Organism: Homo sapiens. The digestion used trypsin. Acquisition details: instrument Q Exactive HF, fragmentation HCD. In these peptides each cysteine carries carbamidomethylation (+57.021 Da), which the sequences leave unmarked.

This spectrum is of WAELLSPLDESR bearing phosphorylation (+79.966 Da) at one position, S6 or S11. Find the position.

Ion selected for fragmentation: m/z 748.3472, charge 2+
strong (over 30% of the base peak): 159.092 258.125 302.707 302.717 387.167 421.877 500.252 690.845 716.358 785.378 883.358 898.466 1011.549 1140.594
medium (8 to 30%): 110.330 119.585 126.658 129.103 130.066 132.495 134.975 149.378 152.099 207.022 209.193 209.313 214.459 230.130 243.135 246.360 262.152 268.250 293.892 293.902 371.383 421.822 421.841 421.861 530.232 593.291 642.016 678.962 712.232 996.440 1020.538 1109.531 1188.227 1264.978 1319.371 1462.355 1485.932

The modification is assigned to S6: WAELLS(ph)PLDESR. Take y2 at 262.152 and y6 at 716.358: this evidence fits S6 and not S11.

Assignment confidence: 0.99
Annotation:
- y8-98, 898.466
- y6, 716.358
- b3, 387.167
- b2, 258.125
- y7-98, 785.378
- imm W, 159.092
- y7, 883.358
- y10-98, 1140.594
- b4, 500.252
- y9-98, 1011.549
- a2, 230.130
- y8, 996.440
- y9, 1109.531
- y2, 262.152
- EL internal, 243.135